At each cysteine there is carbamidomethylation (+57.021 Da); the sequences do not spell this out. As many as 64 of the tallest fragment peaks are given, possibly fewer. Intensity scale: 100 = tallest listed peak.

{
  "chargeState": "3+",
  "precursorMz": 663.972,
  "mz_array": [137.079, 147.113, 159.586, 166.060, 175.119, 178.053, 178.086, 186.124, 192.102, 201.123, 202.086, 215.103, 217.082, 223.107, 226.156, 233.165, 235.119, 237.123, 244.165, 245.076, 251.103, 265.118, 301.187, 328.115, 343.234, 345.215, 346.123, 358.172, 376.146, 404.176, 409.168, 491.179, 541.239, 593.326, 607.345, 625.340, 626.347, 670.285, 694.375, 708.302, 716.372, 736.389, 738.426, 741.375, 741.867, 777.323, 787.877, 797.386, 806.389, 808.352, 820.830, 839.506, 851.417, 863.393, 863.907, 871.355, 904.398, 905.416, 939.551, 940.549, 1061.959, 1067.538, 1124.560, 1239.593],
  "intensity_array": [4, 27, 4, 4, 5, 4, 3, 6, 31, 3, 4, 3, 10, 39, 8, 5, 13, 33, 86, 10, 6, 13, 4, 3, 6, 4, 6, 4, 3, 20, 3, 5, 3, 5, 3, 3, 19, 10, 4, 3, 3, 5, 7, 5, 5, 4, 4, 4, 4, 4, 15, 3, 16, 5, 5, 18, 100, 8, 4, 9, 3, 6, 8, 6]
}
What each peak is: y1 (147.113) | y2-H2O (226.156) | a2 (237.123) | y2 (244.165) | b2 (265.118) | internal TDE-H2O (328.115) | y3 (345.215) | internal TDE (346.123) | internal GGKD (358.172) | b4-H2O (491.179) | y5 (593.326) | y6 (694.375) | y14++ (741.375) | y15-NH3++ (797.386) | y16++ (863.393) | y17-NH3++ (905.416) | y9 (1067.538) | y10 (1124.560) | y11 (1239.593)
Best hit: YTDEGGKDGPEFTFTTPK
Confidence: 99%
PTMs: none | Share of listed intensity explained: 35% | Backbone bonds with an ion: 10 of 17 | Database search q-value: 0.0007 | Measured neutral mass: 1988.894 Da | Stretches of unproven order: Y1-T2, D3-E4, G5-K7, P10-F12, F14-T15

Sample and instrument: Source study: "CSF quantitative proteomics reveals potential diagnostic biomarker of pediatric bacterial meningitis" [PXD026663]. Source organism: Homo sapiens. Label-free proteomics of cerebrospinal fluid from children with bacterial meningitis, viral meningitis and non-infected hospital controls. The aim is to find proteins that distinguish bacterial meningitis from the other groups as diagnostic biomarkers. Sample details: material: cerebrospinal fluid. The protease used was trypsin. The instrument used was Q Exactive. Fragment m/z values are singly charged equivalents where a charge could be assigned, and as recorded otherwise.